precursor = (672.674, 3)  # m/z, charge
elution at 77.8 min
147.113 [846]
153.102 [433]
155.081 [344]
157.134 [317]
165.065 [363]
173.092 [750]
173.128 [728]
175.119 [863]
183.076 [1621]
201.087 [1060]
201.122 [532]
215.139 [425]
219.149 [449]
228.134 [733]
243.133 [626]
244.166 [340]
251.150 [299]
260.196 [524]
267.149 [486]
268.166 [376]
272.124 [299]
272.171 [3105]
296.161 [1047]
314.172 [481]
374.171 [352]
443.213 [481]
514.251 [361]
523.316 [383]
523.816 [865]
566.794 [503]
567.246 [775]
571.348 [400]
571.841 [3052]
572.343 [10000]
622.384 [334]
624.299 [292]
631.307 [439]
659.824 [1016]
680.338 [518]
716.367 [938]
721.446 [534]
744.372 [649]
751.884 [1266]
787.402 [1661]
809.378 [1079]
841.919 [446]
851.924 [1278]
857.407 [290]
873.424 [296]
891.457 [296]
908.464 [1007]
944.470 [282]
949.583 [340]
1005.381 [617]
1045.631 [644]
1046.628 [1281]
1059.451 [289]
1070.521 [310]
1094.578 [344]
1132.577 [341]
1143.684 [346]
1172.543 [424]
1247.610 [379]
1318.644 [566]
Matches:
* [Acetyl]-ASLEAAIADAEQRGEMAIK: 85%
Modified residues: acetylation on the N-terminus
Elemental formula: C84H142N24O31S
Theoretical neutral mass: 2014.9994 Da
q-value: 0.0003
Protein match: Keratin, type II cytoskeletal 8 (Krt8, P11679)
Position in protein: 335-353
Peak labels: 787.402 = y15^2, 183.076 = b2-H2O, 851.924 = y16^2, 751.884 = y14^2, 201.087 = b2, 296.161 = y5^2, 659.824 = y12^2, 908.464 = y17^2, 716.367 = y13^2, 147.113 = y1, 173.092 = a2, 1318.644 = y12, 260.196 = y2, 566.794 = y10^2, 314.172 = b3, 443.213 = b4, 631.307 = y6-NH3, 1247.610 = y11, 514.251 = b5, 1132.577 = y10, 272.124 = internal-EAA, 624.299 = y11^2

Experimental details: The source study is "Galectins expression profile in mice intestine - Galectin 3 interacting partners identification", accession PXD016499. Material from Mus musculus was analysed. Jejunum enterocyte lysates (Triton X-100/NP40); lactose-agarose pull-down with on-bead trypsin/LysC digestion, or Gal3-His Ni-NTA pull-down, SDS-PAGE band, in-gel digestion, StageTip desalting; nanoLC-MS/MS on Q Exactive HF-X or Orbitrap Fusion. Conditions of this sample: strain: C57BL/6; material: jejunum enterocytes. Digestion was done with trypsin. Fragmentation by HCD.